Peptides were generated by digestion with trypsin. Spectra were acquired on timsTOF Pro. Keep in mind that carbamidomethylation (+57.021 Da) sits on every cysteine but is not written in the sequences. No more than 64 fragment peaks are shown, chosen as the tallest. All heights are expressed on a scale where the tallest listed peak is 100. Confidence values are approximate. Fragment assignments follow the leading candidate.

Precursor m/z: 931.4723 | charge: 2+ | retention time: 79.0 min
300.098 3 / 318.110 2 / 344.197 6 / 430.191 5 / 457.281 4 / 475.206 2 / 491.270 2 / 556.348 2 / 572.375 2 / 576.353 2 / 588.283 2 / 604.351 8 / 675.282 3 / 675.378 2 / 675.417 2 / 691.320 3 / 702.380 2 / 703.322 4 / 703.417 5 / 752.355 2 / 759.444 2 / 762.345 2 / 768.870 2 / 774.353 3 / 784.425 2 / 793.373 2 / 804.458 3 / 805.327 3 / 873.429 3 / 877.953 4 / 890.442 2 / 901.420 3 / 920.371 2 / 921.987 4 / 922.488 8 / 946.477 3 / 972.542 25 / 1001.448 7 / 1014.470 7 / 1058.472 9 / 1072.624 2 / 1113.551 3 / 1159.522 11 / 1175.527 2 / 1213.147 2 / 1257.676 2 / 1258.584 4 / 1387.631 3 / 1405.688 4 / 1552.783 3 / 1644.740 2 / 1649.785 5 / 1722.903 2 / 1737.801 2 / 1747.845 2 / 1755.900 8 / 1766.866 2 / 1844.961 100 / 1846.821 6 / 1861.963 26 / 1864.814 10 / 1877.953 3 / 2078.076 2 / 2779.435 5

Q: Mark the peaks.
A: 805.327 y6, 1001.448 y8 +PV, 1058.472 y9 +G, 1159.522 y10 +T, 1258.584 y11 +V, 703.322 y12++ +F, 1649.785 y14 +ML, 344.197 b3 +VLM, 457.281 b4 +L, 604.351 b5 +F, 703.417 b6 +V, 804.458 b7 +T, 1387.631 y12-H2O, 873.429 y15-NH3++, 576.353 a5

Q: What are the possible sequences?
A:
* VLMLFVTGPVEQDEER | very high, 99%

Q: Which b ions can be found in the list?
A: b3, b4, b5, b6 and b7.

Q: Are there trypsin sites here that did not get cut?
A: None present.

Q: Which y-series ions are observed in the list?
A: y6, y8, y9, y10, y11, y12 and y14.